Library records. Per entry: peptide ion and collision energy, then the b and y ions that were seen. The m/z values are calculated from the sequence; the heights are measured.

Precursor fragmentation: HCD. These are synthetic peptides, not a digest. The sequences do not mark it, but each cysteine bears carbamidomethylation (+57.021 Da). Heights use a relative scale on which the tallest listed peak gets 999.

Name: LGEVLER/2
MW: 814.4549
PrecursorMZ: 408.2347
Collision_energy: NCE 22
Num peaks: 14
171.113 271 b2
175.119 55 y1
258.661 3 y4++
300.155 203 b3
304.162 108 y2
323.182 28 y5++
351.693 8 y6++
399.224 125 b4
417.246 347 y3
512.308 13 b5
516.314 365 y4
641.350 3 b6
645.357 417 y5
702.378 999 y6

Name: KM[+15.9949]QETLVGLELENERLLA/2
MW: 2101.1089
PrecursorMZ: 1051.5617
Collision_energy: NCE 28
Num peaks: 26
276.138 220 b2
404.196 59 b3
472.324 133 y4
533.239 96 b4
601.367 60 y5
634.286 70 b5
715.410 242 y6
747.371 253 b6
844.452 175 y7
846.439 526 b7
893.954 107 b15++
903.460 74 b8
913.997 33 y16++
950.496 167 b16++
957.536 309 y8
987.514 91 y17++
1007.038 378 b17++
1016.544 180 b9
1086.579 354 y9
1145.587 77 b10
1199.663 131 y10
1256.684 999 y11
1355.753 311 y12
1387.714 40 b12
1468.837 92 y13
1569.885 40 y14

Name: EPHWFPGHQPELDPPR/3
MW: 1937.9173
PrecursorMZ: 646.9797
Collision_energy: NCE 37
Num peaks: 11
175.119 234 y1
227.103 60 b2
272.172 37 y2
364.162 48 b3
369.224 999 y3
494.725 18 b8++
550.241 38 b4
597.336 12 y5
726.378 17 y6
823.431 166 y7
834.384 35 b14++

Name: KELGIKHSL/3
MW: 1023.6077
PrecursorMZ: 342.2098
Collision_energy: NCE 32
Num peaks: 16
110.071 999 imm H
132.102 476 y1
219.134 332 y2
258.145 116 b2
299.190 21 y5++
327.700 141 y6++
356.193 618 y3
371.229 27 b3
384.242 104 y7++
428.250 168 b4
448.764 27 y8++
484.288 356 y4
597.372 44 y5
654.393 402 y6
669.429 34 b6
767.477 17 y7

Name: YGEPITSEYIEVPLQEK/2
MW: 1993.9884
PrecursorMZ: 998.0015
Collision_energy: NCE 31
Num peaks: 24
147.113 15 y1
221.092 130 b2
276.155 40 y2
350.135 82 b3
404.214 67 y3
447.187 52 b4
517.298 36 y4
560.271 49 b5
614.351 999 y5
661.319 30 b6
713.419 163 y6
748.351 9 b7
823.438 62 y14++
842.462 138 y7
877.394 20 b8
955.546 121 y8
1040.457 25 b9
1118.609 144 y9
1247.652 60 y10
1282.584 9 b11
1334.684 134 y11
1435.731 166 y12
1548.816 20 y13
1645.868 30 y14

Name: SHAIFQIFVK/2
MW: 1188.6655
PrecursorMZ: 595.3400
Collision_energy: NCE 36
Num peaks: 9
147.113 198 y1
225.098 999 b2
246.181 116 y2
296.135 249 b3
409.219 145 b4
684.346 267 b6
781.461 151 y6
797.430 144 b7
965.582 151 y8

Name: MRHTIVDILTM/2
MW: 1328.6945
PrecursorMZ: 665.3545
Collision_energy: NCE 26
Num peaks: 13
150.058 133 y1
251.106 586 y2
364.190 83 y3
427.221 554 b7++
483.763 999 b8++
540.305 642 b9++
590.829 535 b10++
639.340 78 b5
738.408 178 b6
853.435 366 b7
966.519 482 b8
1079.603 767 b9
1180.651 79 b10

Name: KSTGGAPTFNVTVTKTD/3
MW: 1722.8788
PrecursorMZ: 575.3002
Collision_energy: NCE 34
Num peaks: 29
134.045 244 y1
159.095 15 b3++
182.097 9 y3++
216.134 93 b2
235.092 267 y2
282.155 27 y5++
300.161 78 b7++
317.182 41 b3
332.679 55 y6++
350.685 75 b8++
363.187 646 y3
382.213 13 y7++
424.219 39 b9++
431.225 62 b5
464.235 999 y4
481.241 125 b10++
502.262 928 b6
530.775 102 b11++
563.304 562 y5
581.299 59 b12++
599.315 126 b7
647.338 59 y12++
664.351 979 y6
700.362 730 b8
763.420 135 y7
847.431 411 b9
877.463 89 y8
961.474 531 b10
1060.542 46 b11